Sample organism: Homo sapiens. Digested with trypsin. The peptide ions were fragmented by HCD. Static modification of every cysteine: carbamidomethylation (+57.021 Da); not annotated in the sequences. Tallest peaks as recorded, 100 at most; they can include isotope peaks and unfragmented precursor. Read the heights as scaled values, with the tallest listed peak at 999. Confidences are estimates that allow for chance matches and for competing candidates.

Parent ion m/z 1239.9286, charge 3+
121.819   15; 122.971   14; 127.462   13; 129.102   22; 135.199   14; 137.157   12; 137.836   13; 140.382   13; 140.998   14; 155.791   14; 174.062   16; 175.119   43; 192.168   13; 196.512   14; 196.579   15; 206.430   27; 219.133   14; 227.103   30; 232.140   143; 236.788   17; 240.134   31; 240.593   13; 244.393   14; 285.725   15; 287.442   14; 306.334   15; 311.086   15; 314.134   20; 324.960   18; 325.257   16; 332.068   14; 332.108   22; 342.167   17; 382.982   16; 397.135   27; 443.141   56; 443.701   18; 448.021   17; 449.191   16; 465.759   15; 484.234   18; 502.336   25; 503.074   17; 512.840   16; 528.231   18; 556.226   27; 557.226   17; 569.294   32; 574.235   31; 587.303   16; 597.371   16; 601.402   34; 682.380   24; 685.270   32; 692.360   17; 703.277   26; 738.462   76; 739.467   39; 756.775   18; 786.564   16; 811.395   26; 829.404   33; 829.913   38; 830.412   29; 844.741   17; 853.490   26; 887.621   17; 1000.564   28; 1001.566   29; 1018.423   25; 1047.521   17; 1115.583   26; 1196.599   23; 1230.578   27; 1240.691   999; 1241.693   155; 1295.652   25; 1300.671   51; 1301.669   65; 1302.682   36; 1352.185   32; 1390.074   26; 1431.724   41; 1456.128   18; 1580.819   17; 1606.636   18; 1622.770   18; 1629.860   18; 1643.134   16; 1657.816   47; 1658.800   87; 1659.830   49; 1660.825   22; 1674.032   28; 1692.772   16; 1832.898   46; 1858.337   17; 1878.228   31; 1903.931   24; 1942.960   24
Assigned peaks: y1 175.119 | y4 502.336 | y5 601.402 | y6 738.462 | y7 853.490 | y8 1000.564 | y9 1115.583 | y11 1300.671 | y14 1657.816 | y14++ 829.404 | b5 574.235 | b6 703.277 | b4-H2O 443.141 | b5-H2O 556.226 | b6-H2O 685.270 | internal SPE 314.134 | internal TDD 332.108 | b5-H2O iso1 557.226 | y6 iso1 739.467 | y14++ iso1 829.913 | y14++ iso2 830.412 | y8 iso1 1001.566 | y11 iso1 1301.669 | y11 iso2 1302.682
Top hit: ETDDLEQWISEKELVASSPEMGQDFDHVTLLR
Confidence: good
Mods: none; Calculated mass: 3716.7516 Da; Share of listed intensity explained: 23%; Bond coverage: 11 of 31; Residues whose order the peaks leave open: E1-L5, Q7-S18, P19-M21, G22-Q23, T29-L31